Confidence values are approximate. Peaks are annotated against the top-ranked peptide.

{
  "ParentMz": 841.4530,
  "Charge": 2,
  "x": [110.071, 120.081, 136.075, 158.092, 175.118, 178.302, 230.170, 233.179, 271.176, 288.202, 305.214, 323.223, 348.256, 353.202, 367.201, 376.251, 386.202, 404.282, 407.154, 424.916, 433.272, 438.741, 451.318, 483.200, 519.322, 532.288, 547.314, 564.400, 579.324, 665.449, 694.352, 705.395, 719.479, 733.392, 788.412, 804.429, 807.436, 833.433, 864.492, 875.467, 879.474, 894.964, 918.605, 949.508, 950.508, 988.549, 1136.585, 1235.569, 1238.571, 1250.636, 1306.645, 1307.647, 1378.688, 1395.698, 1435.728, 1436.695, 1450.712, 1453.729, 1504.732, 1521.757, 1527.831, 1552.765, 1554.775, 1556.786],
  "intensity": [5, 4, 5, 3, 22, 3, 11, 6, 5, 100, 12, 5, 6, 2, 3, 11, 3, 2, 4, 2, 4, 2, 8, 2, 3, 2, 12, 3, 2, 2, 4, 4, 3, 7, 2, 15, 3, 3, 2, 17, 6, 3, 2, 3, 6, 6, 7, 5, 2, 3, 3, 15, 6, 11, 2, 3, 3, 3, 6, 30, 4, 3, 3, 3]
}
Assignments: 175.118 [y1 +R], 288.202 [y2 +I], 694.352 [y5 +YQD], 807.436 [y6 +I], 949.508 [y8 +AA], 1306.645 [y11 +GNW], 376.251 [b1 +[TMTpro]-A], 433.272 [b2 +G], 547.314 [b3 +N], 733.392 [b4 +W], 804.429 [b5 +A], 875.467 [b6 +A], 988.549 [b7 +I], 158.092 [y1-17], 271.176 [y2-17], 386.202 [y3-17], 348.256 [a1], 519.322 [a3], 705.395 [a4], 407.154 [int YQD], 136.075 [Imm-Y], 305.214 [cleaved tag]
First choice: [TMTpro]-AGNWAAIYQDIR [99%]
PTMs: a TMTpro tag on the N-terminus
Chemical formula: C70[13C]7H117N19[15N]2O21
Monoisotopic mass: 1680.8908 Da
Matched intensity: 56%
Bonds covered: 9 of 11
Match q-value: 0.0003
Source protein: Tyrosine-protein phosphatase non-receptor type 1 (Ptpn1, P35821)
Protein positions: 13-24
Species: Mus musculus
Order not shown by the fragments: Y8-D10

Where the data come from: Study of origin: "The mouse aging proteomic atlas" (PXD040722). This one is from Mus musculus. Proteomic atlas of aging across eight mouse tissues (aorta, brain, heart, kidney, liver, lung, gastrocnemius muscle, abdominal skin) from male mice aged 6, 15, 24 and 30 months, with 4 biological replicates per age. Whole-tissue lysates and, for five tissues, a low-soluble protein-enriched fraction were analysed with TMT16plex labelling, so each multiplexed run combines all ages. Sample details: strain: C57BL/6J; genotype: wild type; mixed in run: ages 6, 15, 24 and 30 months. Enzyme used for proteolysis: trypsin. Acquisition was done on Orbitrap Fusion Lumos.